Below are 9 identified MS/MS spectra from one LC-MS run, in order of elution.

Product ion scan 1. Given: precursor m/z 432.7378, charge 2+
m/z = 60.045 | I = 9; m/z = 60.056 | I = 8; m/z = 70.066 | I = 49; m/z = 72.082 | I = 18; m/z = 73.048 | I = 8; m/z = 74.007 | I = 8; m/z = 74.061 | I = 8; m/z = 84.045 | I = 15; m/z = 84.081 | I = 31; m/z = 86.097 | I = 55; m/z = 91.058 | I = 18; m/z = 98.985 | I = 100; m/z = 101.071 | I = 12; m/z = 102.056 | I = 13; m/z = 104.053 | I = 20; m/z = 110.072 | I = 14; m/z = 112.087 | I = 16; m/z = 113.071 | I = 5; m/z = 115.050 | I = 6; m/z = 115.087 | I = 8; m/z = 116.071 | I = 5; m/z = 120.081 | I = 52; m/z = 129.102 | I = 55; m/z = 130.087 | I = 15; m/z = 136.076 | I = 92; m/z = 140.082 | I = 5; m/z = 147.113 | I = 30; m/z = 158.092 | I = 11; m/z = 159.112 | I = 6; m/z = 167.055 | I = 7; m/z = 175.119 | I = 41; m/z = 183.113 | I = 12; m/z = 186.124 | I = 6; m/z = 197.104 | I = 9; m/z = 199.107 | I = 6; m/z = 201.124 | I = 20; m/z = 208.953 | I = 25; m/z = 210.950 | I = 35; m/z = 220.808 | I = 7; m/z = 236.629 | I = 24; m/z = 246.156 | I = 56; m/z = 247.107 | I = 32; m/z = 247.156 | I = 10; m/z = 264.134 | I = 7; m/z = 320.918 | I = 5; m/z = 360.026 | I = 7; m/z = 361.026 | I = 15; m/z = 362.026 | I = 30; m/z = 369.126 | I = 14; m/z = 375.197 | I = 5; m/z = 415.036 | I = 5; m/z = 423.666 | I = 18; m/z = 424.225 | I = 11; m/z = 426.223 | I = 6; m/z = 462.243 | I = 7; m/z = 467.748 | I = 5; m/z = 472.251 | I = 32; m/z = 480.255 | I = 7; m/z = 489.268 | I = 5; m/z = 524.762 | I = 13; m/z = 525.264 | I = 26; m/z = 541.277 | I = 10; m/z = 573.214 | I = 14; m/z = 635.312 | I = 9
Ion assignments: 175.119 (y1); 480.255 (y4); 472.251 (b4); 236.629 (b4(2+)); 158.092 (y1-17); 462.243 (y4-18); 424.225 (p-17(2+)); 60.045 (imm. S); 86.097 (imm. L/I); 112.087 (imm. R-17); 120.081 (imm. F)
Ranking:
1. RLDSAFR: probable, 90%
Order not fixed by the main ion series: R1-D3, A5-F6

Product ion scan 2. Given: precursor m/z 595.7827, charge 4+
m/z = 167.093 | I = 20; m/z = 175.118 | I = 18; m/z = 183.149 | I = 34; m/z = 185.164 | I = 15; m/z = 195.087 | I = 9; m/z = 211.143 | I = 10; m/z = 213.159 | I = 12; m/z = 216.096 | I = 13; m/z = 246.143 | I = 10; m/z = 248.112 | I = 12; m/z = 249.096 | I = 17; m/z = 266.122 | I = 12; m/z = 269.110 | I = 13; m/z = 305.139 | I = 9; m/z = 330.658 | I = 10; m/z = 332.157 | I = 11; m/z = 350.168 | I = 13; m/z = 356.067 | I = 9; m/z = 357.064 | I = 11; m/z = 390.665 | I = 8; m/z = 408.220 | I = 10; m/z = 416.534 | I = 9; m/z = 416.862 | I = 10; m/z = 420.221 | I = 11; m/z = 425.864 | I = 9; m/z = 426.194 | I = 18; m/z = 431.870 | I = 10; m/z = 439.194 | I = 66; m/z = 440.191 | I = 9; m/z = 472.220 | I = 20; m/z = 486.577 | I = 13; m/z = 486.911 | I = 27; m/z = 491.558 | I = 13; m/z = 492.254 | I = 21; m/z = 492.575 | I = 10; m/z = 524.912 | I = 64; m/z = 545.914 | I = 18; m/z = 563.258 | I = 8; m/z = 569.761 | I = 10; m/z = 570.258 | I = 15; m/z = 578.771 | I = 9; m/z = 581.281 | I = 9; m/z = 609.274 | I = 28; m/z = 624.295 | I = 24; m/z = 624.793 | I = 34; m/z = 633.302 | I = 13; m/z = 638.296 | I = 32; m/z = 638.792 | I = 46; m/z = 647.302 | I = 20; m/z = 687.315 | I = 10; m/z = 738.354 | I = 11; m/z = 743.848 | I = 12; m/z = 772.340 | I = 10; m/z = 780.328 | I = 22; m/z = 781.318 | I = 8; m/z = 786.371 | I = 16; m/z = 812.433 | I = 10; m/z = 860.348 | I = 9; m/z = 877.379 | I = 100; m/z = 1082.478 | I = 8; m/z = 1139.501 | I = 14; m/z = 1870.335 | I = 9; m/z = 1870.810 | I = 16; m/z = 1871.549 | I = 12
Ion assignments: 269.110 (y2); 780.328 (y6); 390.665 (y6(2+)); 877.379 (y7); 439.194 (y7(2+)); 266.122 (b2); 687.315 (b5); 578.771 (b10(2+)); 647.302 (b11(2+)); 431.870 (b11(3+)); 860.348 (y7-17); 248.112 (b2-18); 249.096 (b2-17); 1082.478 (b9-17); 1139.501 (b10-17); 569.761 (b10-18(2+)); 570.258 (b10-17(2+)); 638.296 (b11-18(2+)); 638.792 (b11-17(2+)); 743.848 (b13-17(2+)); 472.220 (int. PPYN); 609.274 (int. PPYNH); 772.340 (int. PPYNHY)
Ranking:
1. QHHHFQNGIGHPLPPYNHYS: probable, 90%
Order not fixed by the main ion series: Q1-H2, H3-F5, Q6-G10, P12-L13, P15-H18, Y19-S20

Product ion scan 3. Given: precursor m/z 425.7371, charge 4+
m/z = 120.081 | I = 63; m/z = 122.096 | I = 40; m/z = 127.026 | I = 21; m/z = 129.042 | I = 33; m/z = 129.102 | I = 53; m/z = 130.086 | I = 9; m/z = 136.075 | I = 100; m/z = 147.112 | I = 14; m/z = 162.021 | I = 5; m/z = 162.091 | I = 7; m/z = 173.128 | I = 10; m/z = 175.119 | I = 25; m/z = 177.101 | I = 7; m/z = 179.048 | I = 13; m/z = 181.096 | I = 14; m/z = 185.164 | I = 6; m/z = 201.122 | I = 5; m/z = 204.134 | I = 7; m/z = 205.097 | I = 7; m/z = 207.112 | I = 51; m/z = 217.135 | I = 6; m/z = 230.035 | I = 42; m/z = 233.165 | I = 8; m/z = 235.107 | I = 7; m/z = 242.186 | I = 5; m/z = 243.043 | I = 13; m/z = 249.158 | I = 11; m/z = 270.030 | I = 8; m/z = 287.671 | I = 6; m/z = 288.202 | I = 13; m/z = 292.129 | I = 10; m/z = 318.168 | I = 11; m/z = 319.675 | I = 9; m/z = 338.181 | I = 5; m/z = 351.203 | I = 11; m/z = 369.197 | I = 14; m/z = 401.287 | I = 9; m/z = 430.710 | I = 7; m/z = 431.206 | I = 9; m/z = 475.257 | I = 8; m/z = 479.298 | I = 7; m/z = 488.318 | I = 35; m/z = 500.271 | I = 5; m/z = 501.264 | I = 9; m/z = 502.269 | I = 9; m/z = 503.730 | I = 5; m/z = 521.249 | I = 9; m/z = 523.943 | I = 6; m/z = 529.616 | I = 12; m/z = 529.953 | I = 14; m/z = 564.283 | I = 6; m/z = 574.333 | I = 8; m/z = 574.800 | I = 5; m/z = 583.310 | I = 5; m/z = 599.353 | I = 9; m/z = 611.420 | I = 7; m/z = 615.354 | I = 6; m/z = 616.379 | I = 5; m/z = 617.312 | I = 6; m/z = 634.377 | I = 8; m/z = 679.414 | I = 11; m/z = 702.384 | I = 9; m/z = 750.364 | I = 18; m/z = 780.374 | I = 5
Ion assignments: 147.112 (y1); 204.134 (y2); 351.203 (y3); 479.298 (y4); 679.414 (y6); 529.616 (y14(3+)); 129.102 (y1-18); 130.086 (y1-17); 249.158 (a2); 120.081 (imm. F); 136.075 (imm. Y); 529.953 (y14(3+) isotope)
Ranking:
1. IYQRAFGGQSLKFGK: confident, 99%
Order not fixed by the main ion series: Y2-Q9, S10-L11

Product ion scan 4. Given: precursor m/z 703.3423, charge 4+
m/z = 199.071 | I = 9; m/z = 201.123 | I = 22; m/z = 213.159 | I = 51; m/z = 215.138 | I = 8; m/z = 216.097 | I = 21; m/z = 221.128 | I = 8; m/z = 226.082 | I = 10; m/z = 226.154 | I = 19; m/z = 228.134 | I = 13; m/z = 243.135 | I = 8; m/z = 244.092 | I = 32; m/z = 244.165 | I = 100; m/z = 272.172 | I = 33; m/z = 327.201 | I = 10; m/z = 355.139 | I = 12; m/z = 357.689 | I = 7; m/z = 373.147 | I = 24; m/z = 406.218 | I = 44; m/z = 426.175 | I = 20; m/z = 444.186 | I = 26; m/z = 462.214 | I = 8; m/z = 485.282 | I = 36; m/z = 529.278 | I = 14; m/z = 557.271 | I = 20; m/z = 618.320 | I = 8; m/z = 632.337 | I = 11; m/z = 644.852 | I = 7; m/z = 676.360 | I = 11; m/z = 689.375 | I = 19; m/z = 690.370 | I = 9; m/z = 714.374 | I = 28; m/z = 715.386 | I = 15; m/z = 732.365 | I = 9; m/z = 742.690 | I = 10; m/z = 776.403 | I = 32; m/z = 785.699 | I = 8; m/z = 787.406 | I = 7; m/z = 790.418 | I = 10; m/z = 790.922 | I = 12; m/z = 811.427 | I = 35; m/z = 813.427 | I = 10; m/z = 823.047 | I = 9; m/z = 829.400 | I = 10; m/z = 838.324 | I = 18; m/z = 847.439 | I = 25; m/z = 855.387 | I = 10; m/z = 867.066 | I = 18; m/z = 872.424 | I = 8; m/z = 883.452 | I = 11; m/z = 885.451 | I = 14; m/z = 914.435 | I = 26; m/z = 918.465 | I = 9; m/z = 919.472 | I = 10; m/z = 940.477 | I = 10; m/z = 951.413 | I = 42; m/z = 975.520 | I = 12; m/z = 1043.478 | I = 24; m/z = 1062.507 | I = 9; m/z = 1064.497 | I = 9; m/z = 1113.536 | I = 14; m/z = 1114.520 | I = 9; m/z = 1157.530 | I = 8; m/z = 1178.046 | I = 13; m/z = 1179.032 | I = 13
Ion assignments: 244.165 (y2); 676.360 (y6); 975.520 (y9); 644.852 (y12(2+)); 790.418 (y14(2+)); 883.452 (y15(2+)); 940.477 (y16(2+)); 1113.536 (y19(2+)); 742.690 (y19(3+)); 1178.046 (y20(2+)); 785.699 (y20(3+)); 213.159 (b2); 327.201 (b3); 226.154 (y2-18); 790.922 (y14(2+) isotope)
Ranking:
1. VLNEECDQNWYKAELNGKDGFIPK: probable, 90%
Order not fixed by the main ion series: V1-L2, C6-Q8, Y11-K12, A13-L15, N16-K18, D19-I22, P23-K24

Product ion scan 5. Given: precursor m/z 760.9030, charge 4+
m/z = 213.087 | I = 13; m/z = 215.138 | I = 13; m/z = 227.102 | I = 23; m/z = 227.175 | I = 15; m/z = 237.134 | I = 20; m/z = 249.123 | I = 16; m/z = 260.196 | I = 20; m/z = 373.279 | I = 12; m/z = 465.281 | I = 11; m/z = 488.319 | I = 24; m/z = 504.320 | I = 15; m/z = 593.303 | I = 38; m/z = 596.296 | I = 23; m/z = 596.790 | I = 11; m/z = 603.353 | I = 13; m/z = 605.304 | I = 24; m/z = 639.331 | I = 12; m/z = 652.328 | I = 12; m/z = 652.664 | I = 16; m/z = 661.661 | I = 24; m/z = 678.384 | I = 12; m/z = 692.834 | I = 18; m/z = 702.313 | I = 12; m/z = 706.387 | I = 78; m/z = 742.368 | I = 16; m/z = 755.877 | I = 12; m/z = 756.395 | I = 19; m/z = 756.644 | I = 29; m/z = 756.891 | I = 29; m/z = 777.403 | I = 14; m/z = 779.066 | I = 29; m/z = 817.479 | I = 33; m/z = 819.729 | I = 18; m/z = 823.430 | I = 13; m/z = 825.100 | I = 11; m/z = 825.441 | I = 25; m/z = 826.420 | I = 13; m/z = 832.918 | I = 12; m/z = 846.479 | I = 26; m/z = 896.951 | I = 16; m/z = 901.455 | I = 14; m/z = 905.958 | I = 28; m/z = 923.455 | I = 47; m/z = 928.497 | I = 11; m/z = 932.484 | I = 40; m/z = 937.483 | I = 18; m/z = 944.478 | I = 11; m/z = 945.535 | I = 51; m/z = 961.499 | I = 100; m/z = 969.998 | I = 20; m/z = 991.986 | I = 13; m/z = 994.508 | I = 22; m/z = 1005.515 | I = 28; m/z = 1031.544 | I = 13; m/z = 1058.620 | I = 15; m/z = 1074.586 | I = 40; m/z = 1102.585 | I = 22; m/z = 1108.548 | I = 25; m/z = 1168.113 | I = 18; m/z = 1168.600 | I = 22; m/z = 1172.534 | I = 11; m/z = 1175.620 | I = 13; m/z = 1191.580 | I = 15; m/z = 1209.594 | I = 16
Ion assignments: 488.319 (y4); 603.353 (y5); 817.479 (y7); 945.535 (y8); 1058.620 (y9); 777.403 (y13(2+)); 905.958 (y15(2+)); 969.998 (y16(2+)); 1005.515 (y17(2+)); 1168.113 (y20(2+)); 779.066 (y20(3+)); 928.497 (y24(3+)); 593.303 (b5); 706.387 (b6); 932.484 (b8); 1031.544 (b9); 1102.585 (b10); 923.455 (b16(2+)); 991.986 (b17(2+)); 661.661 (b17(3+)); 832.918 (y14-17(2+)); 896.951 (y15-18(2+)); 961.499 (y16-17(2+)); 756.395 (p-18(4+)); 756.644 (p-17(4+)); 215.138 (int. TI); 227.102 (int. PE); 756.891 (p-17(4+) isotope)
Ranking:
1. RTATYLPEVAKEQGWDHIQTIDSLLR: confident, 99%
Order not fixed by the main ion series: R1-T2, A3-Y5, P7-E8, E12-Q13, G14-D16, T20-I21, S23-R26
Likely also present: IITHPNFNGNTLDNDIMLIK, 3+, precursor 761.73. Ions: 227.175 (b2); 260.196 (y2); 373.279 (y3); 465.281 (b4); 504.320 (y4); 846.479 (y7); 937.483 (b8); 994.508 (b9); 1074.586 (y9); 1108.548 (b10); 1209.594 (b11)

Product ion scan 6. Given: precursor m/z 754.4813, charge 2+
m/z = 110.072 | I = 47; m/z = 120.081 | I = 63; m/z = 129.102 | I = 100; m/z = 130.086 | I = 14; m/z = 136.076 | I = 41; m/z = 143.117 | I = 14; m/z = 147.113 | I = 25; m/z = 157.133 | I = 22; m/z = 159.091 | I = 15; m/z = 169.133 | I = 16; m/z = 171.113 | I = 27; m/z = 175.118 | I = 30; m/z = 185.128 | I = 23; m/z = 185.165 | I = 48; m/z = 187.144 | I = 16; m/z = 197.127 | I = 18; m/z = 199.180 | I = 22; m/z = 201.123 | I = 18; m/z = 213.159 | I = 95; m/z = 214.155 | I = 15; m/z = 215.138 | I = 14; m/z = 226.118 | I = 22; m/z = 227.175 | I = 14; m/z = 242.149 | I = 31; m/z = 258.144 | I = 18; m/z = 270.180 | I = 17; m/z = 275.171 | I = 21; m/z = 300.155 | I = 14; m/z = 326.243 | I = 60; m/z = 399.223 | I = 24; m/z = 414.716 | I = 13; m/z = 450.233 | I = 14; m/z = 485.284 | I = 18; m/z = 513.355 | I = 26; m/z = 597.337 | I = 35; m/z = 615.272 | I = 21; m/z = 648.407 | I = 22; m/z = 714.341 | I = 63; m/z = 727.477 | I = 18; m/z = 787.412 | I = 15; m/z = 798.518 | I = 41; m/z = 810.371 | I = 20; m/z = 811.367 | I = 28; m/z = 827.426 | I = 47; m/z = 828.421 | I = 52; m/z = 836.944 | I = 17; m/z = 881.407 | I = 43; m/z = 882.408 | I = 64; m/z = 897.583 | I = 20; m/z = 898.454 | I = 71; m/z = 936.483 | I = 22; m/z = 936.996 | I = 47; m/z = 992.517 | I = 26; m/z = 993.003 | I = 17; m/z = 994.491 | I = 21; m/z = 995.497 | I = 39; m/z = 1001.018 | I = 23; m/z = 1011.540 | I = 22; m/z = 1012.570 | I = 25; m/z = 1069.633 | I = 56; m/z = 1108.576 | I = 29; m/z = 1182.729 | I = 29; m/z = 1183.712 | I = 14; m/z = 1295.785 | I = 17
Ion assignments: 147.113 (y1); 513.355 (y4); 727.477 (y6); 798.518 (y7); 897.583 (y8); 1069.633 (y10); 1182.729 (y11); 1295.785 (y12); 648.407 (y12(2+)); 213.159 (b2); 326.243 (b3); 129.102 (y1-18); 130.086 (y1-17); 185.165 (a2); 399.223 (int. LLGD)
Ranking:
1. VLLLGDVATLPLRK: confident, 99%
Order not fixed by the main ion series: V1-L2, G5-D6, T9-L10, P11-R13

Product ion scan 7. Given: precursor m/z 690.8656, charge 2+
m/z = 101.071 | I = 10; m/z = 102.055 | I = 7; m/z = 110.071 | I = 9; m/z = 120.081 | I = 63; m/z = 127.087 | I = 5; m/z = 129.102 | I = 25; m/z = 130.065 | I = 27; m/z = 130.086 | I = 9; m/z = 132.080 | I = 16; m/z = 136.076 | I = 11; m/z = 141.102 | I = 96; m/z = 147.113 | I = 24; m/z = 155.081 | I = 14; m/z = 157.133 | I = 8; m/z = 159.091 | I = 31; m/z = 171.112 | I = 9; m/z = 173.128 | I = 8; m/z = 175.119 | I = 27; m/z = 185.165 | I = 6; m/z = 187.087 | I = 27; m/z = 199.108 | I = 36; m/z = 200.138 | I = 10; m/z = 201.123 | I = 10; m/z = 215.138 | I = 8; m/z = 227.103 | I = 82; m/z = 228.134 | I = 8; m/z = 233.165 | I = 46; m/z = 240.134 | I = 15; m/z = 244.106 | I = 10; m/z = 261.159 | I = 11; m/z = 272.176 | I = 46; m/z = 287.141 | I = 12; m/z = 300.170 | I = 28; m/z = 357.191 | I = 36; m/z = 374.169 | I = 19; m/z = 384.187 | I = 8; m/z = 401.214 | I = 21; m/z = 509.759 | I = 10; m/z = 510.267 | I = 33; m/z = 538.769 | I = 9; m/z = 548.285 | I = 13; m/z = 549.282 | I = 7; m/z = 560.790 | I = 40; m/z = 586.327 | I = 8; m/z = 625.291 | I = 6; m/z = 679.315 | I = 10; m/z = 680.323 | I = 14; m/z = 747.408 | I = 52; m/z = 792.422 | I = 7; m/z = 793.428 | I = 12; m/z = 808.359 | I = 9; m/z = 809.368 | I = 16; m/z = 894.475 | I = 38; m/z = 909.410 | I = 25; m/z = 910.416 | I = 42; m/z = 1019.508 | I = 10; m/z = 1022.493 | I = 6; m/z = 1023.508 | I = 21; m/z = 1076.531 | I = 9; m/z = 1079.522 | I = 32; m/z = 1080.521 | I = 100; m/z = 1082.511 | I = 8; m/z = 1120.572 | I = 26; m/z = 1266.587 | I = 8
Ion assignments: 147.113 (y1); 747.408 (y7); 894.475 (y8); 1120.572 (y10); 560.790 (y10(2+)); 261.159 (b2); 129.102 (y1-18); 130.086 (y1-17); 233.165 (a2); 374.169 (int. PEF); 102.055 (imm. E); 120.081 (imm. F)
Ranking:
1. FLPEFPSCSLLK: probable, 90%
Order not fixed by the main ion series: F1-L2, P3-E4, P6-L11

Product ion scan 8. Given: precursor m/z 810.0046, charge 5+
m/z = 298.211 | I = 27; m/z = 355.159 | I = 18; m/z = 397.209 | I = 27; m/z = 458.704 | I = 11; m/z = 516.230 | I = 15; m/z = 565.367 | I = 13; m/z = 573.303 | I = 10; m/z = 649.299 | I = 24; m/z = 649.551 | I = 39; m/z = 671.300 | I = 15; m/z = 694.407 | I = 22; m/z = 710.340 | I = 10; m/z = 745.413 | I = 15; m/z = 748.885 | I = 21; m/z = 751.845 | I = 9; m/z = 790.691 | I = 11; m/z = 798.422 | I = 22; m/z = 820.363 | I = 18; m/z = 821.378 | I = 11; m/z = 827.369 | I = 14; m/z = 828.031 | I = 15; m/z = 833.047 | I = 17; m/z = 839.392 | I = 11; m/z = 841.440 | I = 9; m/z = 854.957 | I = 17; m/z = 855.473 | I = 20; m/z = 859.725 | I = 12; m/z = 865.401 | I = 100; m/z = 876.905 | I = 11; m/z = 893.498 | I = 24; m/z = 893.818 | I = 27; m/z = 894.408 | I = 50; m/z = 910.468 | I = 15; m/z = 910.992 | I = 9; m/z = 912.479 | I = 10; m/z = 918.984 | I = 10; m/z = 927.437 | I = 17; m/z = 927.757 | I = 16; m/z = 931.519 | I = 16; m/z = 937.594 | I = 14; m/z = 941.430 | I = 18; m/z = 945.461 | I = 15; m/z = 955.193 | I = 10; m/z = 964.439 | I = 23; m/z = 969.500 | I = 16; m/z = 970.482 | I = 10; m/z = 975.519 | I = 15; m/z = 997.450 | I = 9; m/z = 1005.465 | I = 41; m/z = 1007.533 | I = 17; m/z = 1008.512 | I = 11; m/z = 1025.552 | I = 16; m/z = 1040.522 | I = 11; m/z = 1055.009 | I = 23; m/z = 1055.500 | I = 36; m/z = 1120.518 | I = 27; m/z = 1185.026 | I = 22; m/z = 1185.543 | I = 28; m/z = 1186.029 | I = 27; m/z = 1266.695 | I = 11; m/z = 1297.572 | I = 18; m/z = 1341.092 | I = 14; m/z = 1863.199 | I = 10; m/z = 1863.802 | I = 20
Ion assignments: 516.230 (y4); 458.704 (y7(2+)); 751.845 (y12(2+)); 820.363 (y13(2+)); 876.905 (y14(2+)); 941.430 (y15(2+)); 1005.465 (y16(2+)); 1055.009 (y17(2+)); 1120.518 (y18(2+)); 1185.026 (y19(2+)); 833.047 (y20(3+)); 1297.572 (y21(2+)); 865.401 (y21(3+)); 1341.092 (y22(2+)); 894.408 (y22(3+)); 927.437 (y23(3+)); 298.211 (b3); 565.367 (b6); 694.407 (b7); 1025.552 (b10); 1266.695 (b12); 1007.533 (b10-18); 355.159 (int. PQE); 573.303 (int. PFSLQ)
Ranking:
1. ILAPGIEPFSLQVSPQEMVQEIHQVLMDREDTCHR: confident, 99%
Order not fixed by the main ion series: I1-A3, P4-I6, P8-S10, L11-Q12, Q24-D28, R29-D31, T32-R35

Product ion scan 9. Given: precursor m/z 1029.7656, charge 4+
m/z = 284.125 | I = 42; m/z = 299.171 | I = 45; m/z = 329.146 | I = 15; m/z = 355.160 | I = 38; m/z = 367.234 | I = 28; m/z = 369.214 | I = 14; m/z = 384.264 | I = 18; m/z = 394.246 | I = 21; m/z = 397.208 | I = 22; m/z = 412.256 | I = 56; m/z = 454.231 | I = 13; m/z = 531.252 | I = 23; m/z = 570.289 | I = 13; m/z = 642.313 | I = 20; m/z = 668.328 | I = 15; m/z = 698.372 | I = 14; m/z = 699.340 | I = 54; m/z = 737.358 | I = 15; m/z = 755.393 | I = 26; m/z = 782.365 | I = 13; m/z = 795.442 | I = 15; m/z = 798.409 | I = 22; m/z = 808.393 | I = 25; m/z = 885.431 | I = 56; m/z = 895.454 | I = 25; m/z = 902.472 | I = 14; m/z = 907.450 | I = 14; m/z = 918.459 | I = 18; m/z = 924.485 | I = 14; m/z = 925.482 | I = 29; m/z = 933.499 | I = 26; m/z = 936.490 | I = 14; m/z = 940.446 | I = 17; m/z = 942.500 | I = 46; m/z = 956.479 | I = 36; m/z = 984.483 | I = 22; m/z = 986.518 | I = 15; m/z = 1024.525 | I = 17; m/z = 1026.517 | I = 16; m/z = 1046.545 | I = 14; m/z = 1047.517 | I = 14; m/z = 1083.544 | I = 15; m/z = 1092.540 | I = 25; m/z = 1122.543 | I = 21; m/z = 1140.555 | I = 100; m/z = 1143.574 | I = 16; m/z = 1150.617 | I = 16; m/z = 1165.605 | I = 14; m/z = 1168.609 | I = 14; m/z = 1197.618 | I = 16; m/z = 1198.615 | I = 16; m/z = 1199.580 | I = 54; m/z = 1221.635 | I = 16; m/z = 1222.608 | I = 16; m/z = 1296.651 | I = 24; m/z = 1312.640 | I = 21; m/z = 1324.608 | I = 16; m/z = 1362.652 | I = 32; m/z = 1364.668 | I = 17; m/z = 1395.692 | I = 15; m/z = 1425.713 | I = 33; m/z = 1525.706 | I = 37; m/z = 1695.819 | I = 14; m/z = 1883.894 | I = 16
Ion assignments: 642.313 (y6); 699.340 (y7); 798.409 (y8); 885.431 (y9); 956.479 (y10); 1199.580 (y12); 1362.652 (y13); 1525.706 (y14); 1695.819 (y16); 1883.894 (y18); 1140.555 (y22(2+)); 1026.517 (y29(3+)); 299.171 (b3); 412.256 (b4); 795.442 (b8); 942.500 (b9); 1168.609 (b11); 1296.651 (b12); 1047.517 (y20-18(2+)); 394.246 (b4-18); 924.485 (b9-18); 925.482 (b9-17); 284.125 (int. PAD); 329.146 (int. VDN); 355.160 (int. PEQ); 369.214 (int. GIPT); 397.208 (int. LPAD); 454.231 (int. PEQV); 668.328 (int. PEQVVD)
Ranking:
1. QLGIPTANFPEQVVDNLPADISTGIYYGWASVGSGDVHK: probable, 90%
Order not fixed by the main ion series: Q1-G3, P5-N8, V13-L17, P18-I21, S22-T23, G24-I25, G28-W29, S34-K39

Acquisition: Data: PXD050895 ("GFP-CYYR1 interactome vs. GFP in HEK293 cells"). Source organism: Homo sapiens. The sample: strain: HEK293; material: cell lysate; extract: GFP-Trap affinity pull-down. Cleaved with trypsin. MS instrument: Q Exactive HF-X | fragmentation: HCD.